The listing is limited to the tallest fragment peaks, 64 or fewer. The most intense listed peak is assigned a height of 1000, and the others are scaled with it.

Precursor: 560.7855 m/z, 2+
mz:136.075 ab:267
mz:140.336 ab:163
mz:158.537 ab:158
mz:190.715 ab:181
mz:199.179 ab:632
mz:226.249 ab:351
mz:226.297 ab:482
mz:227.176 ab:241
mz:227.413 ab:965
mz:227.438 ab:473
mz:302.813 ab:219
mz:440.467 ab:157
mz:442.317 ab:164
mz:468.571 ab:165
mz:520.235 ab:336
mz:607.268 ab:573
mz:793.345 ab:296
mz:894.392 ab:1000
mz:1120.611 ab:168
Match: LITWSPVC[+45.9877]R
Estimated confidence: secure, 99%
Modified residues: methylthio (MMTS) blocking on C8
Calculated mass: 1119.5569 Da
Explained intensity: 44%
Bonds covered: 4 of 8
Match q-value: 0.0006
Protein: Glutathione peroxidase 1 (GPX1, P07203)
Location: 149-157
Order taken from the database: P6-R9
Identified fragments:
199.179 a2
227.176 b2
520.235 y4
607.268 y5
793.345 y6
894.392 y7

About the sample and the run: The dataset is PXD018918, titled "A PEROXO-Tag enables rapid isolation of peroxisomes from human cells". The sample is from Homo sapiens. Sample conditions: strain: HEK293T; material: whole-cell lysate; extract: none (whole-cell digest); pool: Control-PEROXO and HA-PEROXO cells combined, high pH fractionated. Protease for the digest: trypsin. Spectra from Q Exactive HF-X.